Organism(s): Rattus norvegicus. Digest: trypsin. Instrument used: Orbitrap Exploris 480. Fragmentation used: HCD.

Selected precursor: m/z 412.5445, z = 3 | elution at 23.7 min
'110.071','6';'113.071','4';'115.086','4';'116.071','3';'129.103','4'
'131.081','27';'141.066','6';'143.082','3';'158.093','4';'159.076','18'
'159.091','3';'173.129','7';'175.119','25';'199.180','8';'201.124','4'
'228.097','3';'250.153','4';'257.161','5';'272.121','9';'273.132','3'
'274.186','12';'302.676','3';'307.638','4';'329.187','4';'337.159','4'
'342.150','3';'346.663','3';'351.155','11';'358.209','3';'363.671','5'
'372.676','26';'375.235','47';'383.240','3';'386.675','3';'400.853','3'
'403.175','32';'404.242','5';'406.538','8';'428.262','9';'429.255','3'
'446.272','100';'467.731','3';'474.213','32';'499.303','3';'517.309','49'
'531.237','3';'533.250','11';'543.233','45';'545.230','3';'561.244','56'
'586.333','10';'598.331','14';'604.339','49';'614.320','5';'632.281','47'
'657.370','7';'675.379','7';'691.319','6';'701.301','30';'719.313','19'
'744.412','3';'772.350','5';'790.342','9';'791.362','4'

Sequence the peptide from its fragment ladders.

Precursor at m/z 412.5445 and 3+, hence neutral mass 1234.612 Da.

y-ion ladder, read starting at the C-terminus, from H2O plus a proton (19.018):
y1 175.119: +156.101 = R
y2 274.186: +99.067 = V
y3 375.235: +101.049 = T
y4 446.272: +71.037 = A
y5 517.309: +71.037 = A
y6 604.339: +87.030 = S
y7 675.379: +71.040 = A
Taking the last y ion from MH+ leaves 560.24 = a gap that this step does not resolve

The b ladder begins at 1.007 (a proton) and is read from the N-terminus:
b ion 403.175: +402.168 = a gap that this step does not resolve
b ion 474.213: +71.038 = A
b ion 561.244: +87.031 = S
b ion 632.281: +71.037 = A
b ion 719.313: +87.032 = S

From these steps alone: [402.168]ASASAATVR.

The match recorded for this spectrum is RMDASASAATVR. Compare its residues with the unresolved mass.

402.168: RMD, 402.169 by calculation
Peptide mass: 1234.609 Da (calculated).

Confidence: confident
What each peak is: 175.119 (y(1)+); 274.186 (y(2)+); 375.235 (y(3)+); 446.272 (y(4)+); 517.309 (y(5)+); 604.339 (y(6)+); 302.676 (y(6)++); 675.379 (y(7)+); 403.175 (b(3)+); 474.213 (b(4)+); 561.244 (b(5)+); 632.281 (b(6)+); 719.313 (b(7)+); 158.093 (y(1)-NH3+); 257.161 (y(2)-NH3+); 358.209 (y(3)-NH3+); 428.262 (y(4)-H2O+); 499.303 (y(5)-H2O+); 250.153 (y(5)-H2O++); 586.333 (y(6)-H2O+); 657.370 (y(7)-H2O+); 329.187 (y(7)-H2O++); 543.233 (b(5)-H2O+); 272.121 (b(5)-H2O++); 307.638 (b(6)-H2O++); 701.301 (b(7)-H2O+); 351.155 (b(7)-H2O++); 386.675 (b(8)-H2O++); 533.250 (a(5)+); 691.319 (a(7)+); 406.538 (precursor-H2O+++); 115.086 (int. AA-CO); 131.081 (int. AS-CO); 141.066 (int. AS-H2O); 143.082 (int. AA); 159.076 (int. AS); 173.129 (int. TV-CO); 201.124 (int. TV)